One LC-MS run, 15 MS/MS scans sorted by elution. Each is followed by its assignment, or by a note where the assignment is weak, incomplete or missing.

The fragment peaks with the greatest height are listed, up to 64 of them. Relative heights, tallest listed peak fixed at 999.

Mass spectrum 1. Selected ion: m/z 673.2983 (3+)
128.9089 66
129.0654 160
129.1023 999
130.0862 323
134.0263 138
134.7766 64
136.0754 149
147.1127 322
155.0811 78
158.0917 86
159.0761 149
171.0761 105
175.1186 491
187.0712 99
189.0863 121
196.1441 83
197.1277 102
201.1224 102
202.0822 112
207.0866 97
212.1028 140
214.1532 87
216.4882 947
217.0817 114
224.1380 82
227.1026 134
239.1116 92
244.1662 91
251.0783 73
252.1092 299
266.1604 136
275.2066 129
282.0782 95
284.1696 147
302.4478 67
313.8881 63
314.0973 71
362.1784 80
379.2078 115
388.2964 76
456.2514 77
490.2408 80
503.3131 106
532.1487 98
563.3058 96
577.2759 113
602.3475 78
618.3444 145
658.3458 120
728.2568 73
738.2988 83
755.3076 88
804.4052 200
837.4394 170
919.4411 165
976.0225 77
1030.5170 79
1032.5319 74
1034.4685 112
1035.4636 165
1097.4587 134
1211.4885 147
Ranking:
- QLHQSC[+58.0055]QTDDGEDDLKK	90%
Neutral mass: 2016.873 Da
Fragment matches:
- y1, 147.1127
- y2, 275.2066
- y3, 388.2964
- y4, 503.3131
- y5, 618.3444
- y7, 804.4052
- y8, 919.4411
- y9, 1034.4685
- b3, 379.2078
- b6, 755.3076
- y1-H2O, 129.1023
- y1-NH3, 130.0862
- b2-H2O, 224.1380
- b3-NH3, 362.1784
- b4-NH3, 490.2408
- b5-NH3, 577.2759
- b6-NH3, 738.2988
- a2, 214.1532

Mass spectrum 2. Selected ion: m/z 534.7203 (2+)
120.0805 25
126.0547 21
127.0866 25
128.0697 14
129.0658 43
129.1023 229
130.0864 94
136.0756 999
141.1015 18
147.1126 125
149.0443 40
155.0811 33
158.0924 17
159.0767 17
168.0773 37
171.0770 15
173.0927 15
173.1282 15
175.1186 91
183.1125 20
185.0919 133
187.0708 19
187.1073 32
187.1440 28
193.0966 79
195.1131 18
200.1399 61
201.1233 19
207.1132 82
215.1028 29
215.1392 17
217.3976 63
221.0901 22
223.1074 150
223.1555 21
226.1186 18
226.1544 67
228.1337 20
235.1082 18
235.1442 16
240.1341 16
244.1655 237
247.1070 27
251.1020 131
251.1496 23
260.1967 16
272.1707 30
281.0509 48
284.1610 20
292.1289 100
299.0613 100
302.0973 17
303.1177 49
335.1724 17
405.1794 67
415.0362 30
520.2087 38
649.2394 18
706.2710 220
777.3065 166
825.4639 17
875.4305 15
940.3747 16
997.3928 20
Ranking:
- AGYAGEDC[+58.0055]PK	90%
Neutral mass: 1067.426 Da
Fragment matches:
- y1, 147.1126
- y2, 244.1655
- y3, 405.1794
- y4, 520.2087
- y6, 706.2710
- y7, 777.3065
- y8, 940.3747
- y9, 997.3928
- b2, 129.0658
- b3, 292.1289
- y1-H2O, 129.1023
- y1-NH3, 130.0864
- y2-H2O, 226.1544
- internal GE-CO, 159.0767
- internal GE, 187.0708
- internal GY-CO, 193.0966
- internal YA-CO, 207.1132
- internal GY, 221.0901
- internal YA, 235.1082
- internal GED, 302.0973
- Y immonium, 136.0756

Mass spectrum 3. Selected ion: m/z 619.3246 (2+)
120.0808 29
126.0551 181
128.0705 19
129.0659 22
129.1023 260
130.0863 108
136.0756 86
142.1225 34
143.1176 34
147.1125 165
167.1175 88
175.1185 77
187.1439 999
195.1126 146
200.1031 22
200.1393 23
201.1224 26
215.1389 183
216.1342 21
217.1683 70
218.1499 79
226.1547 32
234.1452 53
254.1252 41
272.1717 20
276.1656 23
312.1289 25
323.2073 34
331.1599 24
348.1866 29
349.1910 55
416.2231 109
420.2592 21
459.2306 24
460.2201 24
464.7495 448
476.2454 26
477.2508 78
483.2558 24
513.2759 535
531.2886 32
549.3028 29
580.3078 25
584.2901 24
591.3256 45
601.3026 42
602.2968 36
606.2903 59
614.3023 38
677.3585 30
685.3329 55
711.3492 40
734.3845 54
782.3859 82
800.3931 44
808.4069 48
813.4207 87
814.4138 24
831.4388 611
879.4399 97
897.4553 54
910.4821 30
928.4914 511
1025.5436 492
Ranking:
- SSLHSLAHETR	45%
- RRNSSSSLSSR via the M+1 peak	10%
Neutral mass: 1236.635 Da
Fragment matches, taking the likeliest candidate:
- y1, 175.1185
- y2, 276.1656
- y7, 813.4207

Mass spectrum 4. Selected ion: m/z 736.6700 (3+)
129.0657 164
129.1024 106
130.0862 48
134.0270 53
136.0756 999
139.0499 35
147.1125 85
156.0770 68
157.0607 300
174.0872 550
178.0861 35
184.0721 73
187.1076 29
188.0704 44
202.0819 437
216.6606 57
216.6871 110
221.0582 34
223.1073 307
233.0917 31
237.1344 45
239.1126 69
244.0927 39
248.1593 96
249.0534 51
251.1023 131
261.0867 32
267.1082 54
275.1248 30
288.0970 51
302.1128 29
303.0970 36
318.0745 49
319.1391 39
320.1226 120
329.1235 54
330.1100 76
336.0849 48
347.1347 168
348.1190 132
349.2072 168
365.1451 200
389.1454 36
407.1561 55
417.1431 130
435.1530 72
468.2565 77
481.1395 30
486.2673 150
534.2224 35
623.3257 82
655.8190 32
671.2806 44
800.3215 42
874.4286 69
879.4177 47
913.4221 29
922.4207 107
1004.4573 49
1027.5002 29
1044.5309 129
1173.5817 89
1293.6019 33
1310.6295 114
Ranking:
- NSYSC[+58.0055]SVVHEGLHNHHTTK	90%
Neutral mass: 2206.988 Da
Fragment matches:
- y1, 147.1125
- y2, 248.1593
- y3, 349.2072
- y4, 486.2673
- y5, 623.3257
- y7, 874.4286
- y9, 1044.5309
- y10, 1173.5817
- y11, 1310.6295
- y11²⁺, 655.8190
- y16²⁺, 922.4207
- b2, 202.0819
- b3, 365.1451
- y1-H2O, 129.1024
- y1-NH3, 130.0862
- y4-H2O, 468.2565
- y9-NH3, 1027.5002
- y11-NH3, 1293.6019
- y16-H2O²⁺, 913.4221
- b2-H2O, 184.0721
- b3-H2O, 347.1347
- b3-NH3, 348.1190
- b4-NH3, 435.1530
- a2, 174.0872
- internal SV, 187.1076
- internal SC[+58.0055]-CO, 221.0582
- internal SY-CO, 223.1073
- internal SY-H2O, 233.0917
- internal VH, 237.1344
- internal HT, 239.1126
- internal SC[+58.0055], 249.0534
- internal SY, 251.1023
- internal HE, 267.1082
- internal HH, 275.1248
- internal SC[+58.0055]S-H2O, 318.0745
- internal SC[+58.0055]S, 336.0849
- Y immonium, 136.0756

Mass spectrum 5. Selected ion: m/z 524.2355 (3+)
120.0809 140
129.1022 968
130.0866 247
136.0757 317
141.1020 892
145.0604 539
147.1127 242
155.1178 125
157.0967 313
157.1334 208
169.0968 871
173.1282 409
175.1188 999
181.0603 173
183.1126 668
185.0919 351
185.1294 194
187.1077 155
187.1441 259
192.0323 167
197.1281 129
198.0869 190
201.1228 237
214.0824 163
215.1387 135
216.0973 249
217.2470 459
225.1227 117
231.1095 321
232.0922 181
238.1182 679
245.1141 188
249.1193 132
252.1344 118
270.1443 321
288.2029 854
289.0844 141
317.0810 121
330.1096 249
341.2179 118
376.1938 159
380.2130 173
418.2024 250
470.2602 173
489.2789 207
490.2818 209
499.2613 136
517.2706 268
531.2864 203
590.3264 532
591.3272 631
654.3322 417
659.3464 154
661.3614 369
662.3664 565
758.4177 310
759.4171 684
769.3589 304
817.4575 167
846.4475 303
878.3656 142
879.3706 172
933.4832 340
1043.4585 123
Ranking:
- SGSQPAC[+58.0055]LDHVQDR	90%
Neutral mass: 1569.685 Da
Fragment matches:
- y1, 175.1188
- y3, 418.2024
- y4, 517.2706
- y5, 654.3322
- y6, 769.3589
- y8, 1043.4585
- b2, 145.0604
- b3, 232.0922
- y4-H2O, 499.2613
- b3-H2O, 214.0824

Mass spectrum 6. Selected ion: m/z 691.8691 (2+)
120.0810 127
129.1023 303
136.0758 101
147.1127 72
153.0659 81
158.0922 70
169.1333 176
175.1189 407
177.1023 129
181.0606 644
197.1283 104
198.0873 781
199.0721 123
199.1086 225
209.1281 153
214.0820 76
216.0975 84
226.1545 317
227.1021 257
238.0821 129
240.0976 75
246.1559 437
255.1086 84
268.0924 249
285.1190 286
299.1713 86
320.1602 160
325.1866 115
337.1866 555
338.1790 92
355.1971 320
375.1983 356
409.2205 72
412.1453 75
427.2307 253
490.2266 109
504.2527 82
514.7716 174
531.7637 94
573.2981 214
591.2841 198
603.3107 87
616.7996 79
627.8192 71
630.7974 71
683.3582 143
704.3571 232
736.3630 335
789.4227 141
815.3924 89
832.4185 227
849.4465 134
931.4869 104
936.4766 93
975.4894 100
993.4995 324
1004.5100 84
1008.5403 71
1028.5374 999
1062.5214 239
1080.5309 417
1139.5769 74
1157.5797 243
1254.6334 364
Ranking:
- KPEPVQTLDEAR	99%
PTMs: none
Neutral mass: 1381.724 Da
Residues whose order the peaks leave open: none
Fragment matches:
- y1, 175.1189
- y2, 246.1559
- y3, 375.1983
- y4, 490.2266
- y5, 603.3107
- y6, 704.3571
- y7, 832.4185
- y8, 931.4869
- y9, 1028.5374
- y9²⁺, 514.7716
- y10, 1157.5797
- y11, 1254.6334
- y11²⁺, 627.8192
- b2, 226.1545
- b3, 355.1971
- b9, 1008.5403
- y1-NH3, 158.0922
- y7-NH3, 815.3924
- y10-H2O, 1139.5769
- b2-NH3, 209.1281
- b3-H2O, 337.1866
- parent-NH3²⁺, 683.3582
- internal PV-CO, 169.1333
- internal PV, 197.1283
- internal PE-CO, 199.1086
- internal PE, 227.1021
- internal PVQ, 325.1866

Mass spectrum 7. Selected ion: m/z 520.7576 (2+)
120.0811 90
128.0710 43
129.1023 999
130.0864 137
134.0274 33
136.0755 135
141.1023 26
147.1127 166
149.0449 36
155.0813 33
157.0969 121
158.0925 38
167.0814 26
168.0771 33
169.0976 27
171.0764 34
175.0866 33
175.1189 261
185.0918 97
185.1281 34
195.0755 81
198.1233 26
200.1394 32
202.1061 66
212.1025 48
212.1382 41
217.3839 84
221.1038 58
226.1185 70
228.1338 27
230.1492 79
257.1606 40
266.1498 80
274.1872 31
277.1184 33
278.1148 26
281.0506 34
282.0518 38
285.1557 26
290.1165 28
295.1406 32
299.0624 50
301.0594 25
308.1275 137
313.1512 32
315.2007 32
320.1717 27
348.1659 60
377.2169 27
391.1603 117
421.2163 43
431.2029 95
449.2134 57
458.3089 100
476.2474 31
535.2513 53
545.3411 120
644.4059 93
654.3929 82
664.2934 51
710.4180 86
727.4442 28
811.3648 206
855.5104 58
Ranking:
- TKFENLC[+58.0055]K	90%
Neutral mass: 1039.501 Da
Fragment matches:
- y1, 147.1127
- y2, 308.1275
- y3, 421.2163
- y4, 535.2513
- y5, 664.2934
- y6, 811.3648
- b2, 230.1492
- b3, 377.2169
- y1-H2O, 129.1023
- y1-NH3, 130.0864
- y2-H2O, 290.1165
- b2-H2O, 212.1382
- internal FEN, 391.1603
- F immonium, 120.0811

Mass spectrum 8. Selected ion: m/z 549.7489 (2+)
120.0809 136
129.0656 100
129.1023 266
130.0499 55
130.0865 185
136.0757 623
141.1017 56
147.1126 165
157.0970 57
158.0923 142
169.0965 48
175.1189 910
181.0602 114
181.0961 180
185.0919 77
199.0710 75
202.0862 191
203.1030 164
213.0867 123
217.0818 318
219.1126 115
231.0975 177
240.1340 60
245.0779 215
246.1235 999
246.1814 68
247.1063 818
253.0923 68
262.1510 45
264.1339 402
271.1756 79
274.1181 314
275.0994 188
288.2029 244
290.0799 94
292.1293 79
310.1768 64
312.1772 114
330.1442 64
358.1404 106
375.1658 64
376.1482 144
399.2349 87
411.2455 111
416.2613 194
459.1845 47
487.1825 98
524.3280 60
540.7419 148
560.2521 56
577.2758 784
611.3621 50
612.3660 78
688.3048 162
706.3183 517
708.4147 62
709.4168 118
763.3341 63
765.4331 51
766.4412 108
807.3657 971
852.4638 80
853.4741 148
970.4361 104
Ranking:
- QYTEC[+58.0055]QLR	90%
Neutral mass: 1097.483 Da
Fragment matches:
- y1, 175.1189
- y2, 288.2029
- y3, 416.2613
- y4, 577.2758
- y5, 706.3183
- y6, 807.3657
- y7, 970.4361
- b2, 292.1293
- y1-NH3, 158.0923
- y2-NH3, 271.1756
- y3-NH3, 399.2349
- y4-NH3, 560.2521
- y5-H2O, 688.3048
- b2-H2O, 274.1181
- b2-NH3, 275.0994
- b3-H2O, 375.1658
- b3-NH3, 376.1482
- a2, 264.1339
- parent-H2O²⁺, 540.7419
- internal TE-CO, 203.1030
- internal TE-H2O, 213.0867
- internal TE, 231.0975
- internal C[+58.0055]Q, 290.0799
- Y immonium, 136.0757

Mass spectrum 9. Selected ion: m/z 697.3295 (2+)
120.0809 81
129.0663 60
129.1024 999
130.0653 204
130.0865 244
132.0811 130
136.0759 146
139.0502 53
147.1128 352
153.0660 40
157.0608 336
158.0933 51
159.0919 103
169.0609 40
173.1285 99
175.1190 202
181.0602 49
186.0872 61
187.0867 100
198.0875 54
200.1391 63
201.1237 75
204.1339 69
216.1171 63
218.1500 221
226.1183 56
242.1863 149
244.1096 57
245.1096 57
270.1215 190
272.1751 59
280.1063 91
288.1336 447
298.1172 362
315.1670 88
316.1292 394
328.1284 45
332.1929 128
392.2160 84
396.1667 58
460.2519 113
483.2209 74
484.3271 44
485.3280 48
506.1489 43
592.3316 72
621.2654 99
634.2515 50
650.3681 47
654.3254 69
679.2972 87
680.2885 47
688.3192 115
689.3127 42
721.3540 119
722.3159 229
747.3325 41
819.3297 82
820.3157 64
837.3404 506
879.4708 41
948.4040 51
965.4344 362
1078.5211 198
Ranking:
- EWLKDTC[+58.0055]GANAK	90%
Neutral mass: 1392.644 Da
Fragment matches:
- y1, 147.1128
- y2, 218.1500
- y3, 332.1929
- y5, 460.2519
- y6, 621.2654
- y7, 722.3159
- y8, 837.3404
- y9, 965.4344
- y9²⁺, 483.2209
- y10, 1078.5211
- b2, 316.1292
- y1-H2O, 129.1024
- y1-NH3, 130.0865
- y2-H2O, 200.1391
- y2-NH3, 201.1237
- y3-NH3, 315.1670
- y8-H2O, 819.3297
- y8-NH3, 820.3157
- y9-NH3, 948.4040
- b2-H2O, 298.1172
- b5-H2O, 654.3254
- a2, 288.1336
- parent-H2O²⁺, 688.3192
- internal GA, 129.0663
- internal AN-CO, 158.0933
- internal AN, 186.0872
- internal LK, 242.1863
- W immonium, 159.0919

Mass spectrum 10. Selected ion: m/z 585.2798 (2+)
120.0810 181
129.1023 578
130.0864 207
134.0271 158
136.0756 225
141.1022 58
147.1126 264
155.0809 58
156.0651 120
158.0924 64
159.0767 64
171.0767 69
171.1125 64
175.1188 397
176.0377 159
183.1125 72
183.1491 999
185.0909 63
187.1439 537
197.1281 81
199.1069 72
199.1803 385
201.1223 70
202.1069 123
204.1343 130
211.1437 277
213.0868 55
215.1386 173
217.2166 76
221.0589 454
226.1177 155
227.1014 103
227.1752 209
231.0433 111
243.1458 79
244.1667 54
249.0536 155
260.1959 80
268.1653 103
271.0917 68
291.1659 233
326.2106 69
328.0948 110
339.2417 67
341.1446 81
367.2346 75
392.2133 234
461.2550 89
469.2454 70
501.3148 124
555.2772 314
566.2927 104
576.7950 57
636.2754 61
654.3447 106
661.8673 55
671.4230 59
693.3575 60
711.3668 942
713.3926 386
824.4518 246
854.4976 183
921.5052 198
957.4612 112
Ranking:
- C[+58.0055]SPIGVYTSGK	90%
Neutral mass: 1168.545 Da
Fragment matches:
- y1, 147.1126
- y2, 204.1343
- y3, 291.1659
- y4, 392.2133
- y5, 555.2772
- y6, 654.3447
- y7, 711.3668
- y8, 824.4518
- y9, 921.5052
- y9²⁺, 461.2550
- b2, 249.0536
- y1-H2O, 129.1023
- y1-NH3, 130.0864
- y7-H2O, 693.3575
- b2-H2O, 231.0433
- b3-H2O, 328.0948
- a1, 134.0271
- a2, 221.0589
- internal PIG, 268.1653
- internal PIGV, 367.2346
- Y immonium, 136.0756

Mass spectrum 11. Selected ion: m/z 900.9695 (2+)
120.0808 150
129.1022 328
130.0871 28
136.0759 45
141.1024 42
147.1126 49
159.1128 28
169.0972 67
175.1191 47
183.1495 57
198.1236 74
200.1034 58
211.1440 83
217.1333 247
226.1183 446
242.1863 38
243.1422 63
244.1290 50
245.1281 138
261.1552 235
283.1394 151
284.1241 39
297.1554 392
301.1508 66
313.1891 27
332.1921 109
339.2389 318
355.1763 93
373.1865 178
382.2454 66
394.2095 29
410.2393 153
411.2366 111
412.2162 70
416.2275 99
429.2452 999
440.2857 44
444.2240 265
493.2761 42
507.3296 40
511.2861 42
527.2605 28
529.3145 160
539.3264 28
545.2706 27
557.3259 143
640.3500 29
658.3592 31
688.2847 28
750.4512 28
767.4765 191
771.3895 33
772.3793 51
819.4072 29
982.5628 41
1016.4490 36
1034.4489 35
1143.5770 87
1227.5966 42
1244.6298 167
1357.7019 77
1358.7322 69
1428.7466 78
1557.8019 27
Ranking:
- FPQALTC[+58.0055]NTPLKPANK	90%
Neutral mass: 1799.924 Da
Fragment matches:
- y1, 147.1126
- y2, 261.1552
- y3, 332.1921
- y4, 429.2452
- y7, 767.4765
- y9, 982.5628
- y10, 1143.5770
- y11, 1244.6298
- y12, 1357.7019
- y13, 1428.7466
- b2, 245.1281
- b3, 373.1865
- b4, 444.2240
- b6, 658.3592
- y1-H2O, 129.1022
- y1-NH3, 130.0871
- y2-NH3, 244.1290
- y4-H2O, 411.2366
- y4-NH3, 412.2162
- y7-NH3, 750.4512
- y11-NH3, 1227.5966
- b3-H2O, 355.1763
- b6-H2O, 640.3500
- b9-H2O, 1016.4490
- b15-NH3²⁺, 819.4072
- a2, 217.1333
- a4, 416.2275
- internal PA-CO, 141.1024
- internal PA, 169.0972
- internal PL-CO, 183.1495
- internal PQ-CO, 198.1236
- internal QA, 200.1034
- internal PL, 211.1440
- internal PQ, 226.1183
- internal LK, 242.1863
- internal PAN, 283.1394
- internal PQA, 297.1554
- internal QAL, 313.1891
- internal PLK, 339.2389
- internal PQAL, 410.2393
- internal TPLK, 440.2857
- internal PLKPA, 507.3296
- internal PQALT, 511.2861
- F immonium, 120.0808

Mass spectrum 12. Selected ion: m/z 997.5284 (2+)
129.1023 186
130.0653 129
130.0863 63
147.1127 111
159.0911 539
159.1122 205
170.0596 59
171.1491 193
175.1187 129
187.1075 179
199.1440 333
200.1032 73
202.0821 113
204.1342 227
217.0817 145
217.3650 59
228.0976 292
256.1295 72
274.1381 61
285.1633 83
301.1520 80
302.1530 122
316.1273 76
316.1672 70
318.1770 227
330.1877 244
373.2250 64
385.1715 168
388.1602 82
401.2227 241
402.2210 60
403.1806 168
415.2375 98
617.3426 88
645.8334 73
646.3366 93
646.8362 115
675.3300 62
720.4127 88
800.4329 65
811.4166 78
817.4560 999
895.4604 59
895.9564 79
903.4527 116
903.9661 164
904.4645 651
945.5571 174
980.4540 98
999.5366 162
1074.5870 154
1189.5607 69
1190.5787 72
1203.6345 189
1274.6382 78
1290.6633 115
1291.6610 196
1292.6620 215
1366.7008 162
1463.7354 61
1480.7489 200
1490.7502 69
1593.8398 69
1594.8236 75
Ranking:
- VVMALNYEEKPPYATLR	99%
PTMs: none
Neutral mass: 1993.042 Da
Residues whose order the peaks leave open: P12-L16
Fragment matches:
- y1, 175.1187
- y6, 720.4127
- y7, 817.4560
- y8, 945.5571
- y9, 1074.5870
- y10, 1203.6345
- y11, 1366.7008
- y12, 1480.7489
- y13, 1593.8398
- b2, 199.1440
- b3, 330.1877
- b4, 401.2227
- b11, 1274.6382
- y7-NH3, 800.4329
- y11-NH3²⁺, 675.3300
- y12-NH3, 1463.7354
- a2, 171.1491
- a4, 373.2250
- internal VMA, 302.1530
- internal MAL, 316.1672
- internal VMAL, 415.2375

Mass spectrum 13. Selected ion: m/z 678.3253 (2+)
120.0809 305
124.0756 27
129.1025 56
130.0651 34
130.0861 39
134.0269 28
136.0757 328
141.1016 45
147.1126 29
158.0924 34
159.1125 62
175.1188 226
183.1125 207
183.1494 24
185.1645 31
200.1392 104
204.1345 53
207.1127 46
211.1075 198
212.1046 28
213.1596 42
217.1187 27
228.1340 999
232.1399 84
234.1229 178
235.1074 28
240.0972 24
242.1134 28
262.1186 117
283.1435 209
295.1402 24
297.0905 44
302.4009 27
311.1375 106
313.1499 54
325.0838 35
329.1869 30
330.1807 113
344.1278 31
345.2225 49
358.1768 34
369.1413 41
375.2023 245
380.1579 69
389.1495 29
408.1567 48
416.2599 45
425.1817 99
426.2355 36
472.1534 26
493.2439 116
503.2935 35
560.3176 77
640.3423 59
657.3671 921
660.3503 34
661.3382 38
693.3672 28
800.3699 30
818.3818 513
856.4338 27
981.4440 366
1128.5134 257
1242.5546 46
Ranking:
- INFYC[+58.0055]PGSALGR	90%
Neutral mass: 1354.636 Da
Fragment matches:
- y1, 175.1188
- y2, 232.1399
- y3, 345.2225
- y4, 416.2599
- y5, 503.2935
- y6, 560.3176
- y7, 657.3671
- y7²⁺, 329.1869
- y8, 818.3818
- y9, 981.4440
- y10, 1128.5134
- y11, 1242.5546
- b2, 228.1340
- b3, 375.2023
- y1-NH3, 158.0924
- y7-NH3, 640.3423
- y8-H2O, 800.3699
- b2-NH3, 211.1075
- b3-NH3, 358.1768
- a2, 200.1392
- internal NF-CO, 234.1229
- internal PGS, 242.1134
- internal NF, 262.1186
- internal FY-CO, 283.1435
- internal YC[+58.0055]-CO, 297.0905
- internal FY, 311.1375
- internal PGSA, 313.1499
- internal YC[+58.0055], 325.0838
- internal NFY, 425.1817
- internal PGSAL, 426.2355
- internal FYC[+58.0055], 472.1534
- F immonium, 120.0809
- Y immonium, 136.0757

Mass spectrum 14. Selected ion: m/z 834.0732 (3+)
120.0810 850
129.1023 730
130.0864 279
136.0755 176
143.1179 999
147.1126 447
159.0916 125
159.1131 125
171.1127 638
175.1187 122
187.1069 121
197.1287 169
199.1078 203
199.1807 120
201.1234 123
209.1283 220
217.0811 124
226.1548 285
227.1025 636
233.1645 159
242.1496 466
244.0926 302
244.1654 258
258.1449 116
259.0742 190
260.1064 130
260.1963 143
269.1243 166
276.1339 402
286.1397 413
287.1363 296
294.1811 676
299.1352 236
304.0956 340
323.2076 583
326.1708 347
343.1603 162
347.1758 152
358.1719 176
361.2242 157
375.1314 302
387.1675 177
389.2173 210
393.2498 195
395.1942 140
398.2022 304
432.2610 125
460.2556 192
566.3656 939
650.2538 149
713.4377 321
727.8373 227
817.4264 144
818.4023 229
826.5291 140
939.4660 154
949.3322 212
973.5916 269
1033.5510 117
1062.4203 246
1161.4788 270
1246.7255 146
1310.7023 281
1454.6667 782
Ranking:
- VADGMAFGALLPC[+58.0055]KEC[+58.0055]SGQLVFK	90%
Neutral mass: 2499.198 Da
Fragment matches:
- y1, 147.1126
- y2, 294.1811
- y3, 393.2498
- y3²⁺, 197.1287
- y8, 939.4660
- y12, 1454.6667
- y12²⁺, 727.8373
- b2, 171.1127
- b3, 286.1397
- b4, 343.1603
- y1-H2O, 129.1023
- y1-NH3, 130.0864
- a2, 143.1179
- a3, 258.1449
- internal GAL, 242.1496
- internal ADG, 244.0926
- internal GMA, 260.1064
- internal AFG, 276.1339
- internal DGM, 304.0956
- internal ADGM, 375.1314
- internal PC[+58.0055]K, 387.1675
- internal FGAL, 389.2173
- F immonium, 120.0810

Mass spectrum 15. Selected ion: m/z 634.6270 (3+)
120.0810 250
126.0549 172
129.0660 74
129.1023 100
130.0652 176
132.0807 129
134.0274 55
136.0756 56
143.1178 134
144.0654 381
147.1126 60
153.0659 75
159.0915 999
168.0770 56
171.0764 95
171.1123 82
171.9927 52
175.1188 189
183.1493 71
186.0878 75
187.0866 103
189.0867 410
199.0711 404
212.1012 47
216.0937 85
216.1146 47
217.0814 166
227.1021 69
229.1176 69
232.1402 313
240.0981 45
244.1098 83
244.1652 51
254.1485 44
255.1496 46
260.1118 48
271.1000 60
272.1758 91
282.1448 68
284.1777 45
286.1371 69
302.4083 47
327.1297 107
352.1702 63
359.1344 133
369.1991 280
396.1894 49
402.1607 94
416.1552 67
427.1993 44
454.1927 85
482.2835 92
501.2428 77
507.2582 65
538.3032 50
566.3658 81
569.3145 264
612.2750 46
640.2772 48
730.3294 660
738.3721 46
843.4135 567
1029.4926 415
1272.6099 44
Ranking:
- DTQGLDGWWLC[+58.0055]SLHGR	90%
Neutral mass: 1900.859 Da
Fragment matches:
- y1, 175.1188
- y2, 232.1402
- y3, 369.1991
- y4, 482.2835
- y5, 569.3145
- y6, 730.3294
- y7, 843.4135
- y8, 1029.4926
- b2, 217.0814
- b4, 402.1607
- y3-NH3, 352.1702
- b2-H2O, 199.0711
- b3-H2O, 327.1297
- a2, 189.0867
- internal GL-CO, 143.1178
- internal GL, 171.1123
- internal QG, 186.0878
- internal GW-CO, 216.1146
- internal LD, 229.1176
- internal GW, 244.1098
- internal GLD, 286.1371
- internal DGW, 359.1344
- W immonium, 159.0915

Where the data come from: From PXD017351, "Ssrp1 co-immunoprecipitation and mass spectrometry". The sample derives from Mus musculus. The study asks how the histone H2A/H2B chaperone FACT silences endogenous retroviruses in mouse embryonic stem cells. To find Ssrp1 interaction partners, HA-tagged Ssrp1 was immunoprecipitated from mouse embryonic stem cells and compared with cells expressing the HA tag alone. The sample: strain: E14 embryonic stem cells; material: cells; treatment: bait: 3HA-Ssrp1; extract: anti-HA immunoprecipitation. The peptides come from proteins digested with trypsin. Peptides were fragmented with HCD and the spectra were recorded on Q Exactive.